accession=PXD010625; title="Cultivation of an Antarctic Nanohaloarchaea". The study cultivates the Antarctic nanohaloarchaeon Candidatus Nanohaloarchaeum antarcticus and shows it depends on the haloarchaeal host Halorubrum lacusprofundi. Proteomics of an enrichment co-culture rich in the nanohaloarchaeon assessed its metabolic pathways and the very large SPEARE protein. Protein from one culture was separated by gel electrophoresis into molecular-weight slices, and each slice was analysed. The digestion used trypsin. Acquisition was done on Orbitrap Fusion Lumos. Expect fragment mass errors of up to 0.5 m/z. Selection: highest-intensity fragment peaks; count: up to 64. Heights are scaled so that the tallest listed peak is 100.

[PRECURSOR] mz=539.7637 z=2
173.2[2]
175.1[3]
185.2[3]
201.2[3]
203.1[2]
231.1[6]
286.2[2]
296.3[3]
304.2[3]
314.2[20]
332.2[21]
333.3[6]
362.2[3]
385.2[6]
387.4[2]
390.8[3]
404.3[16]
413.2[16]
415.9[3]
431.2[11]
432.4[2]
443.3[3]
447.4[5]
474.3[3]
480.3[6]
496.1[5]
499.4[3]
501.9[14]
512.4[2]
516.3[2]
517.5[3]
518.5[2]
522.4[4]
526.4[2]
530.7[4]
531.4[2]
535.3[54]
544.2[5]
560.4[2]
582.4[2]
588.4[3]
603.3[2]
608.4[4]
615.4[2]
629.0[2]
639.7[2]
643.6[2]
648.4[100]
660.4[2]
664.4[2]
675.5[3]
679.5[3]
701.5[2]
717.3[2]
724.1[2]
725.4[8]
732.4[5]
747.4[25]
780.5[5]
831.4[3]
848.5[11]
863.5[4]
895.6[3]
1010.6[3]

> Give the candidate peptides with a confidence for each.
DDTVIMATGR
Assignment confidence: 0.99

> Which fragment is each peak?
175.1 [y1] | 333.3 [y3] | 404.3 [y4] | 535.3 [y5] | 648.4 [y6] | 747.4 [y7] | 848.5 [y8] | 231.1 [b2] | 332.2 [b3] | 431.2 [b4] | 544.2 [b5] | 675.5 [b6] | 831.4 [y8-17] | 314.2 [b3-18] | 413.2 [b4-18] | 203.1 [a2] | 304.2 [a3] | 516.3 [a5]

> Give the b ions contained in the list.
b2, b3, b4, b5 and b6.

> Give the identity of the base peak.
m/z 648.4 is identified as y6, representing the last 6 residues (IMATGR), charge 1+.